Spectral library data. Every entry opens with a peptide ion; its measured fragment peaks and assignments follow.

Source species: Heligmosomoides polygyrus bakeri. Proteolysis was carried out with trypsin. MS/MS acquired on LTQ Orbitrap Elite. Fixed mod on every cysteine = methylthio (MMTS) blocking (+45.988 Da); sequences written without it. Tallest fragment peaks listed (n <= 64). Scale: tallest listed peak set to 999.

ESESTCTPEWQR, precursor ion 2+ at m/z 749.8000
102.054  136 (a1)
126.055  15
130.051  26
153.065  35
161.092  14
171.076  127
175.117  89 (y1)
181.060  62
189.087  122 (a2)
199.072  269 (b2-H2O)
217.082  192 (b2)
223.058  16 (TC-CO internal)
227.100  15
244.161  22
251.051  23 (TC internal)
282.110  52
286.114  30
300.121  78
303.175  103 (y2)
310.103  111
318.126  20 (a3)
320.072  17
328.115  278 (b3-H2O)
346.125  91 (b3)
358.179  51
369.138  34
379.123  19
387.151  54
397.136  78
399.704  16
403.110  18
408.703  24 (y6 2+)
415.146  93 (b4-H2O)
421.121  18
433.161  30 (b4)
439.133  16 (STCT internal)
462.160  17
470.188  36
480.173  105
489.254  128 (y3)
498.184  147
516.194  69 (b5-H2O)
524.723  21 (y8-H2O 2+)
559.230  33
568.206  18
618.290  46
647.181  46
665.192  23 (b6-H2O)
686.265  17
698.327  38 (y5-NH3)
715.352  999 (y5)
722.787  16
766.238  26 (b7-H2O)
772.374  29
816.401  382 (y6)
867.412  37
947.383  21 (y7-H2O)
965.396  558 (y7)
1048.436  20 (y8-H2O)
1066.443  320 (y8)
1117.454  59
1135.464  25 (y9-H2O)
1153.475  347 (y9)
1282.518  79 (y10)
P(correct): 0.99

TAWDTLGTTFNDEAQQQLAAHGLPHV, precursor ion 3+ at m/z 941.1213
145.096  203 (a2)
159.091  777 (Imm-W)
173.092  212 (b2)
187.110  83
235.119  114 (PH internal)
255.144  98 (y2)
258.124  57 (AW internal)
285.087  79
302.113  244 (WD internal)
352.198  700 (y3)
359.168  149 (b3)
369.198  37
371.156  42
373.158  78
385.149  111 (WDT-H2O internal)
389.167  36
403.161  187 (WDT internal)
456.196  60
474.201  205 (b4)
484.241  79
522.304  174 (y5)
539.226  45
557.236  134 (b5-H2O)
575.247  160 (b5)
652.310  44
659.362  162 (y6)
670.320  110 (b6-H2O)
685.368  40 (y13 2+)
688.332  82 (b6)
730.397  144 (y7)
745.352  38 (b7)
749.894  51 (y14 2+)
777.389  37
801.438  162 (y8)
807.409  51 (y15 2+)
864.426  153 (y16 2+)
872.084  71
877.757  115
883.763  42 (y24 3+)
914.523  109 (y9)
929.446  70 (b9-H2O)
937.960  229 (y17 2+)
979.474  57 (y18-H2O 2+)
988.485  283 (y18 2+)
1008.981  43
1030.001  44 (y19-H2O 2+)
1039.008  247 (y19 2+)
1042.582  81 (y10)
1050.001  51
1058.511  247 (y20-H2O 2+)
1067.519  999 (y20 2+)
1115.053  91 (y21-H2O 2+)
1124.061  327 (y21 2+)
1165.576  75 (y22-H2O 2+)
1170.639  84 (y11)
1174.583  241 (y22 2+)
1223.091  104 (y23-H2O 2+)
1232.098  241 (y23 2+)
1298.699  66 (y12)
1316.125  38 (y24-H2O 2+)
1325.140  84 (y24 2+)
1369.736  72 (y13)
1498.779  35 (y14)
1782.841  43
P(correct): 0.99

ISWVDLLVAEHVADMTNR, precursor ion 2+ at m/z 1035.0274
159.091  413 (Imm-W)
175.117  72 (y1)
201.122  50 (b2)
258.158  61
274.119  109 (SW internal)
289.162  43 (y2)
328.188  54 (VDL internal)
342.205  73 (DLL internal)
369.192  416 (b3-H2O)
373.187  63 (y3-NH3)
387.203  220 (b3)
390.210  75 (y3)
401.182  122 (WVD internal)
441.272  92 (VDLL internal)
458.275  86 (a4)
462.234  51
470.204  57
486.272  120 (b4)
488.218  153 (SWVD internal)
514.266  42 (WVDL internal)
521.251  388 (y4)
555.297  49
572.265  37 (y10 2+)
573.308  50
583.287  202 (b5-H2O)
597.305  73
601.299  427 (b5)
621.799  75 (y11 2+)
627.352  42
636.278  111 (y5)
669.363  60
678.342  92 (y12 2+)
686.388  106 (a6)
696.372  230 (b6-H2O)
707.315  312 (y6)
714.383  411 (b6)
734.883  193 (y13 2+)
782.451  33
792.398  170 (y14 2+)
795.442  44
799.473  49 (a7)
806.384  215 (y7)
809.462  78 (b7-H2O)
813.451  102
827.467  185 (b7)
841.930  190 (y15 2+)
884.489  37
926.544  77
934.971  270 (y16 2+)
943.441  414 (y8)
978.485  192 (y17 2+)
997.575  43 (b9)
1026.022  214 (parent-H2O 2+)
1072.484  416 (y9)
1143.520  999 (y10)
1242.590  759 (y11)
1263.673  73 (b11)
1355.673  418 (y12)
1362.741  74 (b12)
1433.784  34 (b13)
1468.759  131 (y13)
1548.807  75 (b14)
1583.784  290 (y14)
1682.850  72 (y15)
P(correct): 0.99

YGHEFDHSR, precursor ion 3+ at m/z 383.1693
102.054  50 (Imm-E)
110.070  360 (Imm-H)
120.080  381 (Imm-F)
129.097  275
130.079  128
136.075  999 (Imm-Y)
147.094  333
157.125  144
160.042  58
167.092  100
173.109  124
175.095  227
178.061  78
183.134  68
193.097  49 (a2)
195.084  345
200.108  132 (y3 2+)
235.115  199
237.127  121
244.164  240
249.115  48
251.067  53
262.135  337
267.109  71
270.142  126
272.172  78
278.125  100
285.149  64
303.777  142
308.141  66
309.805  455 (y7 3+)
317.136  49
324.131  116 (GHE internal)
325.684  87
328.813  278 (y8 3+)
335.494  69
339.117  69
346.700  67
350.678  50
361.180  57
365.226  79
371.491  81
373.213  52
374.194  126
377.488  233 (parent-NH3 3+)
386.670  150 (y6-H2O 2+)
395.676  91 (y6 2+)
399.210  250 (y3)
455.218  48
464.210  312 (y7 2+)
473.246  329
475.194  155
478.278  542
483.713  78 (y8-H2O 2+)
492.718  486 (y8 2+)
514.238  111 (y4)
529.229  61
564.290  79
579.315  132
591.364  155
661.306  226 (y5)
678.395  84
743.407  208
790.348  326 (y6)
P(correct): 0.99